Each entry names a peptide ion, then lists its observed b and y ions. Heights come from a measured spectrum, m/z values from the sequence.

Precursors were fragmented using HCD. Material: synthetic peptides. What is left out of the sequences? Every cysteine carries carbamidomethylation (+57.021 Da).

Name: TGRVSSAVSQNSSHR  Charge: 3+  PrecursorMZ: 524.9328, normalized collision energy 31
175.119	0.165 (y1)
312.178	0.056 (y2)
330.177	0.113 (b7^2)
364.675	0.079 (y6^2)
379.711	0.092 (b8^2)
399.210	0.172 (y3)
408.191	0.463 (y7^2)
423.227	0.156 (b9^2)
486.242	0.327 (y4)
487.257	0.118 (b10^2)
588.310	0.088 (b6)
600.285	0.619 (y5)
659.347	1.000 (b7)
728.343	0.260 (y6)
758.416	0.691 (b8)
815.375	0.617 (y7)
845.448	0.192 (b9)
973.506	0.105 (b10)

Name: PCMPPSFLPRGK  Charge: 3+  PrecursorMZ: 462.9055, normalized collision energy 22
147.113	0.038 (y1)
204.134	0.009 (y2)
229.148	0.089 (y4^2)
258.091	0.138 (b2)
285.690	0.068 (y5^2)
359.224	0.078 (y6^2)
389.131	0.115 (b3)
451.266	0.039 (y8^2)
457.288	1.000 (y4)
486.184	0.140 (b4)
499.793	0.373 (y9^2)
565.313	0.257 (y10^2)
570.372	0.203 (y5)
645.328	0.148 (y11^2)
670.269	0.189 (b6)
717.441	0.129 (y6)
804.473	0.082 (y7)
817.337	0.462 (b7)
901.525	0.045 (y8)
930.421	0.024 (b8)
998.578	0.022 (y9)

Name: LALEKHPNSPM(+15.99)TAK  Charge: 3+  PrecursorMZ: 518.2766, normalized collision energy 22
147.113	0.024 (y1)
185.128	0.243 (b2)
298.213	0.021 (b3)
346.708	0.014 (b6^2)
427.255	0.024 (b4)
431.210	0.527 (y8^2)
452.256	0.050 (b8^2)
495.772	0.018 (b9^2)
499.740	0.032 (y9^2)
555.350	0.024 (b5)
563.286	0.031 (y5)
563.787	0.110 (y10^2)
628.309	0.181 (y11^2)
650.318	0.031 (y6)
668.340	0.011 (b12^2)
684.851	1.000 (y12^2)
692.409	0.087 (b6)
703.858	0.055 (b13^2)
720.369	0.336 (y13^2)
764.361	0.015 (y7)
861.413	0.044 (y8)
998.472	0.007 (y9)

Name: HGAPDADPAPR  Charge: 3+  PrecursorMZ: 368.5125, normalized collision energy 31
175.119	0.149 (y1)
195.088	0.185 (b2)
220.634	0.374 (y4^2)
266.125	0.385 (b3)
272.172	0.278 (y2)
343.209	0.197 (y3)
440.262	1.000 (y4)
478.204	0.428 (b5)
549.242	0.224 (b6)
664.269	0.066 (b7)

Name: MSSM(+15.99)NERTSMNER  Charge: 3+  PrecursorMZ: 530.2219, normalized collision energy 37
175.119	0.795 (y1)
219.080	0.205 (b2)
304.162	0.074 (y2)
418.204	0.141 (y3)
447.217	0.437 (y7^2)
511.738	0.149 (y8^2)
549.245	0.141 (y4)
568.759	0.580 (y9^2)
636.277	0.341 (y5)
642.277	0.151 (y10^2)
685.793	0.580 (y11^2)
729.309	1.000 (y12^2)
737.325	0.534 (y6)
1283.547	0.079 (y10)

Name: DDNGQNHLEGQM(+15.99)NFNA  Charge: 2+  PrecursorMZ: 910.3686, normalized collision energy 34
204.098	0.549 (y2)
231.061	0.398 (b2)
345.104	0.109 (b3)
402.126	0.350 (b4)
512.210	0.108 (b9^2)
540.721	0.094 (b10^2)
644.227	0.146 (b6)
735.289	0.092 (b13^2)
781.286	1.000 (b7)
894.370	0.568 (b8)

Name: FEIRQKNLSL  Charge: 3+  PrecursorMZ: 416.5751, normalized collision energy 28
132.102	1.000 (y1)
219.134	0.660 (y2)
277.118	0.445 (b2)
401.732	0.047 (b6^2)
429.761	0.089 (y7^2)
458.754	0.403 (b7^2)
486.303	0.419 (y8^2)
515.296	0.148 (b8^2)
546.303	0.122 (b4)
550.825	0.407 (y9^2)
558.812	0.052 (b9^2)
674.362	0.081 (b5)
802.457	0.184 (b6)
858.516	0.061 (y7)
916.500	0.100 (b7)

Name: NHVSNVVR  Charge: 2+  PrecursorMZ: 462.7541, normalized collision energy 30
175.119	0.271 (y1)
252.109	0.513 (b2)
351.178	0.156 (b3)
405.733	0.324 (y7^2)
487.299	0.052 (y4)
574.331	0.908 (y5)
673.399	1.000 (y6)

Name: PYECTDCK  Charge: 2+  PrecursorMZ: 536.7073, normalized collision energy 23
147.113	0.138 (y1)
261.123	0.573 (b2)
307.143	0.957 (y2)
683.249	0.199 (y5)
766.271	0.872 (b6)
812.291	1.000 (y6)
975.355	0.173 (y7)

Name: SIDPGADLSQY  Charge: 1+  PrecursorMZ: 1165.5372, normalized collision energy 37
182.081	0.109 (y1)
201.123	1.000 (b2)
310.140	0.116 (y2)
316.150	0.620 (b3)
541.262	0.783 (b6)
656.289	0.257 (b7)
769.373	0.146 (b8)
850.394	0.120 (y8)

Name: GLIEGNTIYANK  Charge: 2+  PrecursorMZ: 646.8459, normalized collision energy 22
147.113	0.076 (y1)
171.113	0.239 (b2)
261.156	0.176 (y2)
284.197	0.579 (b3)
332.193	0.275 (y3)
412.219	0.001 (y7^2)
413.239	0.283 (b4)
440.730	0.002 (y8^2)
470.261	0.049 (b5)
495.256	0.417 (y4)
505.251	0.060 (y9^2)
561.793	1.000 (y10^2)
584.304	0.034 (b6)
608.340	0.101 (y5)
618.335	0.023 (y11^2)
685.352	0.041 (b7)
709.388	0.104 (y6)
798.436	0.043 (b8)
823.431	0.116 (y7)
880.452	0.676 (y8)
961.499	0.037 (b9)
1009.495	0.735 (y9)
1032.536	0.030 (b10)
1122.579	0.134 (y10)
1146.579	0.017 (b11)